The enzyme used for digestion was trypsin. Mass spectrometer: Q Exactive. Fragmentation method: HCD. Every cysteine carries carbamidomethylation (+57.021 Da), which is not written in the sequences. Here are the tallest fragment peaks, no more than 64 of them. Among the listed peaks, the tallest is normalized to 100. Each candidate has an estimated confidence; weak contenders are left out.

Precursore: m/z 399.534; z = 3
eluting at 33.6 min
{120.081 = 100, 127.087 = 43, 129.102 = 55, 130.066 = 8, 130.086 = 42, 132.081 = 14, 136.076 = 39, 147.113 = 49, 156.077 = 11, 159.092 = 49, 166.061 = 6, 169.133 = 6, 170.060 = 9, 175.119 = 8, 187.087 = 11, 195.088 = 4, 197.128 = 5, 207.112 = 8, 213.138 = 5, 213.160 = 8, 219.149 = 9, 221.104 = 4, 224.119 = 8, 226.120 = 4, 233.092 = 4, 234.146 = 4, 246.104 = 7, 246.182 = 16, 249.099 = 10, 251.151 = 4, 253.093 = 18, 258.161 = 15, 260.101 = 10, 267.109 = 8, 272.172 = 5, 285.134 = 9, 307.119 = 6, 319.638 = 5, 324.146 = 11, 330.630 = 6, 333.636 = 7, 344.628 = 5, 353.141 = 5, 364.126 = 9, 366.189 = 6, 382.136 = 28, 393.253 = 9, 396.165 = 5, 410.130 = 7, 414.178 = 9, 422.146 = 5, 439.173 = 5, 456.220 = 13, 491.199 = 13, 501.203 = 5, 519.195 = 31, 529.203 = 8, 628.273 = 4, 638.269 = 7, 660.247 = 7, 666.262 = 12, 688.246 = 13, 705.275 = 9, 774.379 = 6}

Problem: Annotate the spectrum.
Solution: 147.113 y1 | 246.182 y2 | 393.253 y3 | 197.128 y3++ | 774.379 y6 | 456.220 y7++ | 129.102 y1-H2O | 130.086 y1-NH3 | 258.161 a2 | 364.126 int HDE-H2O | 382.136 int HDE | 396.165 int EHF-H2O | 414.178 int EHF | 439.173 int WHD | 519.195 int HDEH | 529.203 int DEHF | 120.081 imm. F | 159.092 imm. W

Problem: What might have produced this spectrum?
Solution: VWHDEHFVK
Confidence in the match: 99%

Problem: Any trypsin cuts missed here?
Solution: It has none.

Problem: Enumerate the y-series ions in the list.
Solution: y1, y2, y3, y6 and y7.